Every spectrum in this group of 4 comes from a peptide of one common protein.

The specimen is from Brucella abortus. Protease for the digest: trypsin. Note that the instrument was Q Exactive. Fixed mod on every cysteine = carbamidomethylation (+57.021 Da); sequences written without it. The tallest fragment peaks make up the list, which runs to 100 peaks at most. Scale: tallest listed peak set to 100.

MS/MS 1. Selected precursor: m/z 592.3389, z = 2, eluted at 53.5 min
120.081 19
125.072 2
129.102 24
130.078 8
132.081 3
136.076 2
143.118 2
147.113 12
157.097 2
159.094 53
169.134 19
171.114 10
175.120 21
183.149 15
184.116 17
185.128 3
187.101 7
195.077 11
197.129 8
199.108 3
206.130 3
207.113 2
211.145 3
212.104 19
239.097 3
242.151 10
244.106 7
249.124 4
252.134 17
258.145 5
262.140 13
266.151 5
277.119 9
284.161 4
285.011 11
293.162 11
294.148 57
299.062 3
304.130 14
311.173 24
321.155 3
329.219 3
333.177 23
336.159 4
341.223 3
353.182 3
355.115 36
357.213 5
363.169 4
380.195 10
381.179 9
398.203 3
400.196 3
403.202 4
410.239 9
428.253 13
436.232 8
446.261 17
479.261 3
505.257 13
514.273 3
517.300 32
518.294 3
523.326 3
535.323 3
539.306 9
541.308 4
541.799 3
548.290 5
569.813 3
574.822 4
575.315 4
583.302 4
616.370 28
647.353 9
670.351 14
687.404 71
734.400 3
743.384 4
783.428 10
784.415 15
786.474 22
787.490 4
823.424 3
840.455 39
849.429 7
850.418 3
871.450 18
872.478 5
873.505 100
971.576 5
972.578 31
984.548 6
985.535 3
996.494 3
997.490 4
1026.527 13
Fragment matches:
| m/z | ion |
|---|---|
| 147.113 | y1 +K |
| 262.140 | y2 +D |
| 333.177 | y3 +A |
| 446.261 | y4 +L |
| 517.300 | y5 +A |
| 616.370 | y6 +V |
| 687.404 | y7 +A |
| 786.474 | y8 +V |
| 873.505 | y9 +S |
| 972.578 | y10 +V |
| 535.323 | y11^2 +P |
| 212.104 | b2 +NP |
| 311.173 | b3 +V |
| 398.203 | b4 +S |
| 129.102 | y1-H2O |
| 428.253 | y4-H2O |
| 195.077 | b2-NH3 |
| 293.162 | b3-H2O |
| 294.148 | b3-NH3 |
| 380.195 | b4-H2O |
| 381.179 | b4-NH3 |
| 479.261 | b5-H2O |
| 143.118 | int. VA-CO |
| 169.134 | int. PV-CO |
| 171.114 | int. VA |
| 185.128 | int. AL |
| 197.129 | int. PV |
| 242.151 | int. AVA |
| 258.145 | int. SVA |
| 266.151 | int. PVS-H2O |
| 284.161 | int. PVS |
| 357.213 | int. VSVA |
Sequence: NPVSVAVALADK (secure)

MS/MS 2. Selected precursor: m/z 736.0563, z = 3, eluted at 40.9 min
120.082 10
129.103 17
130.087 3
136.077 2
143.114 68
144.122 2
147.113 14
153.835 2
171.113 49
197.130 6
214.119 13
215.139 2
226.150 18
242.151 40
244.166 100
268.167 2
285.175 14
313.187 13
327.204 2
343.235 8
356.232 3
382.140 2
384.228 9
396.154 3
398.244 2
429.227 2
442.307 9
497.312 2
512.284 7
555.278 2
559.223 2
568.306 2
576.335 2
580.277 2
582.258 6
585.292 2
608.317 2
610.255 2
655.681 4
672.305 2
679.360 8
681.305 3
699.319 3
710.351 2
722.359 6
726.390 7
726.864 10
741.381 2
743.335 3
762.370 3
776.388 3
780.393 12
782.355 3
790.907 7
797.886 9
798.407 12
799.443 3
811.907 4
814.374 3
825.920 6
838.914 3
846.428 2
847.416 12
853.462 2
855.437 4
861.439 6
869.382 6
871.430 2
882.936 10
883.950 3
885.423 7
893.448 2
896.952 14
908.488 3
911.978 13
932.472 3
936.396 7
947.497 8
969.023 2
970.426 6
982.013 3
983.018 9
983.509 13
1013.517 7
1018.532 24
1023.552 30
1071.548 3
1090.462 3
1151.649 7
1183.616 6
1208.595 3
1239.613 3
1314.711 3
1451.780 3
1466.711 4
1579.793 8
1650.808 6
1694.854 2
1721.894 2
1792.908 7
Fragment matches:
| m/z | ion |
|---|---|
| 147.113 | y1 +K |
| 244.166 | y2 +P |
| 343.235 | y3 +V |
| 442.307 | y4 +V |
| 1023.552 | y10 |
| 512.284 | y10^2 |
| 1151.649 | y11 +K |
| 576.335 | y11^2 |
| 1314.711 | y12 +Y |
| 1451.780 | y13 +H |
| 726.390 | y13^2 |
| 790.907 | y14^2 +E |
| 855.437 | y15^2 +E |
| 911.978 | y16^2 +L |
| 947.497 | y17^2 +A |
| 983.018 | y18^2 +A |
| 655.681 | y18^3 |
| 1018.532 | y19^2 +A |
| 679.360 | y19^3 |
| 171.113 | b2 +AV |
| 242.151 | b3 +A |
| 313.187 | b4 +A |
| 384.228 | b5 +A |
| 497.312 | b6 +L |
| 1183.616 | b11 |
| 882.936 | b17^2 |
| 932.472 | b18^2 +V |
| 982.013 | b19^2 +V |
| 129.103 | y1-H2O |
| 130.087 | y1-NH3 |
| 908.488 | y9-H2O |
| 846.428 | y15-H2O^2 |
| 356.232 | a5 |
| 197.130 | int. VP |
| 214.119 | int. AAA |
| 327.204 | int. AAAL |
| 396.154 | int. EEH |
| 429.227 | int. HYK |
| 582.258 | int. PQGPSD |
| 136.077 | Y immonium |
Sequence: AVAAALEEHYKPQGPSDVVPK (secure)

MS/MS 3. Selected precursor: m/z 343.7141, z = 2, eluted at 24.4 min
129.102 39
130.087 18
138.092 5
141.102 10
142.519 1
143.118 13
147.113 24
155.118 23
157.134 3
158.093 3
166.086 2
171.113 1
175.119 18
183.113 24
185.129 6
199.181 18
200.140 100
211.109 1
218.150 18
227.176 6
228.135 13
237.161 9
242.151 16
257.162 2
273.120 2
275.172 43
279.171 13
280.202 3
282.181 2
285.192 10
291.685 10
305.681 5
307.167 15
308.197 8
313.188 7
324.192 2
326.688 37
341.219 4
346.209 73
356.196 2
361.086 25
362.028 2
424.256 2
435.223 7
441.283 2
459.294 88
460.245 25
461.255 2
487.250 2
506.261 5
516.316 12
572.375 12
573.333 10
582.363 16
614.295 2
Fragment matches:
| m/z | ion |
|---|---|
| 147.113 | y1 +K |
| 218.150 | y2 +A |
| 275.172 | y3 +G |
| 346.209 | y4 +A |
| 459.294 | y5 +L |
| 572.375 | y6 +L |
| 228.135 | b2 +NL |
| 341.219 | b3 +L |
| 129.102 | y1-H2O |
| 130.087 | y1-NH3 |
| 257.162 | y3-H2O |
| 211.109 | b2-NH3 |
| 324.192 | b3-NH3 |
| 200.140 | a2 |
| 157.134 | int. LA-CO |
| 185.129 | int. LA |
| 199.181 | int. LL-CO |
| 227.176 | int. LL |
| 242.151 | int. LAG |
| 313.188 | int. LAGA |
Sequence: NLLAGAK (secure)

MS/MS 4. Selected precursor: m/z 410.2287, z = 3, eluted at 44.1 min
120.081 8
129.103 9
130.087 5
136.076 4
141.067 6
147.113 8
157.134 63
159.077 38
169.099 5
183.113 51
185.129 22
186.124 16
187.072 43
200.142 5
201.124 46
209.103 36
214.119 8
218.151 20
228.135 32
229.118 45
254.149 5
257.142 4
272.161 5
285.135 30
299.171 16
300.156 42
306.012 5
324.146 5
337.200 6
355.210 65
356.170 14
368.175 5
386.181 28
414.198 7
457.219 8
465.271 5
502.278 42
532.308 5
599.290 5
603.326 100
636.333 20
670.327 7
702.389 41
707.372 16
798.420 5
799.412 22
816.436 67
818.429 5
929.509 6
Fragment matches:
| m/z | ion |
|---|---|
| 147.113 | y1 +K |
| 218.151 | y2 +A |
| 355.210 | y3 +H |
| 502.278 | y4 +F |
| 603.326 | y5 +T |
| 702.389 | y6 +V |
| 816.436 | y7 +N |
| 229.118 | b2 +LD |
| 300.156 | b3 +A |
| 129.103 | y1-H2O |
| 130.087 | y1-NH3 |
| 200.142 | y2-H2O |
| 337.200 | y3-H2O |
| 798.420 | y7-H2O |
| 799.412 | y7-NH3 |
| 201.124 | a2 |
| 272.161 | a3 |
| 157.134 | int. AL-CO |
| 159.077 | int. DA-CO |
| 185.129 | int. AL |
| 186.124 | int. NV-CO |
| 187.072 | int. DA |
| 209.103 | int. HA |
| 214.119 | int. NV |
| 228.135 | int. LN |
| 257.142 | int. FH-CO |
| 285.135 | int. FH |
| 299.171 | int. ALN |
| 356.170 | int. FHA |
| 368.175 | int. TFH-H2O |
| 386.181 | int. TFH |
| 414.198 | int. DALN |
| 457.219 | int. TFHA |
| 120.081 | F immonium |
Sequence: LDALNVTFHAK (secure)

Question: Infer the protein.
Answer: Glycine--tRNA ligase beta subunit (glyS, Q57EW1).

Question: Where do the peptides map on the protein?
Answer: LDALNVTFHAK (388-398), AVAAALEEHYKPQGPSDVVPK (466-486), NPVSVAVALADK (487-498), NLLAGAK (662-668).

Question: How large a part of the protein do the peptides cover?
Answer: 51 of 777 residues; coverage 7%.